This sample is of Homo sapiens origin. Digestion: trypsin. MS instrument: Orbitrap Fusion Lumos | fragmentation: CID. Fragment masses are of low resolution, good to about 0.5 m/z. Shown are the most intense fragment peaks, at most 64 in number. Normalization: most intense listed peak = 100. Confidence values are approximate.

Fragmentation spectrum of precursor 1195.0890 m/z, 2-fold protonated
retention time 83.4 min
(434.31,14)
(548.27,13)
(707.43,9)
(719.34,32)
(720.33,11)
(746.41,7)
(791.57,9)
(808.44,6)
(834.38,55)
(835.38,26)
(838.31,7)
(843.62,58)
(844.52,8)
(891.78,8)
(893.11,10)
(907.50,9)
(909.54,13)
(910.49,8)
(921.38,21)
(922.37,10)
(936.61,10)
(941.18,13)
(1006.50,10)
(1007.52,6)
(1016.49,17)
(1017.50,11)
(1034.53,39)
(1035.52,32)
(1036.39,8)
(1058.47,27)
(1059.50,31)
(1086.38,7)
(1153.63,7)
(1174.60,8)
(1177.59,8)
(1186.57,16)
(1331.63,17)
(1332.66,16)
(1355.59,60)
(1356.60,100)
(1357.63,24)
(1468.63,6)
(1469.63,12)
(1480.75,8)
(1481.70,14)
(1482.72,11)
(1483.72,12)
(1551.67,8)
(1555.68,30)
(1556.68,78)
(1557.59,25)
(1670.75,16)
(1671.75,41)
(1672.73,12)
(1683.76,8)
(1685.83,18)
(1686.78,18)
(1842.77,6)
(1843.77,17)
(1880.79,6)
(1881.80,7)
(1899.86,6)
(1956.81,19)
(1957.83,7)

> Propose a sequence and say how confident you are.
- (+304.21)-ELGDDSLPAEGYMGFSLGAR 0.99

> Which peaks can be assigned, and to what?
434.31 b1; 707.43 y7; 719.34 b4; 720.33 b4 iso1; 834.38 b5; 835.38 b5 iso1; 838.31 y8; 921.38 b6; 922.37 b6 iso1; 1006.50 a7; 1016.49 b7-H2O; 1017.50 b7-H2O iso1; 1034.53 b7; 1035.52 b7 iso1; 1058.47 y10; 1174.60 a9; 1331.63 b10; 1332.66 b10 iso1; 1355.59 y13; 1468.63 y14; 1551.67 b12; 1555.68 y15; 1670.75 y16; 1842.77 y18